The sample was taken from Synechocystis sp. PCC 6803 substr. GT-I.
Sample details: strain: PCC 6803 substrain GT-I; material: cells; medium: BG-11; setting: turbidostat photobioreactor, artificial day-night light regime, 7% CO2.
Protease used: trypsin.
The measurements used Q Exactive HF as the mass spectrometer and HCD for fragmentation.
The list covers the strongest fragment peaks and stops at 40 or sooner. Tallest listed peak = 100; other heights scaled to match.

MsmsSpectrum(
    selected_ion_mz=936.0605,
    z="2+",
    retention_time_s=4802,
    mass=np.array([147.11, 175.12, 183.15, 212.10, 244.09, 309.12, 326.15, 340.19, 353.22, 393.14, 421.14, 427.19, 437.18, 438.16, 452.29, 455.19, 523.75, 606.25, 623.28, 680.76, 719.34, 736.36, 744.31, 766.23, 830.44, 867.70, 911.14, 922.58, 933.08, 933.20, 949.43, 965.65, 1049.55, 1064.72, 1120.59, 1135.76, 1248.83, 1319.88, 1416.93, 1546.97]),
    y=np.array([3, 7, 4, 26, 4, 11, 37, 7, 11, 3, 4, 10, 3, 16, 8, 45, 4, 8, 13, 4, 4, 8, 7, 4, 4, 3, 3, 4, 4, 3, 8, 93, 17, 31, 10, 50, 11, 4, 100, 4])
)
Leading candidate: (+26.02)-ANNEPALAVPLLLQIIR, 0.80 or something unlisted, 0.20
Marked peaks: y1 175.12; b2 212.10; NE internal 244.09; b3-NH3 309.12; b3 326.15; PALA internal 353.22; a4 427.19; b4-H2O 437.18; b4-NH3 438.16; PALAV internal 452.29; b4 455.19; b6-NH3 606.25; b6 623.28; b7-NH3 719.34; b7 736.36; y8 965.65; y9 1064.72; y10 1135.76; y11 1248.83; y12 1319.88; y13 1416.93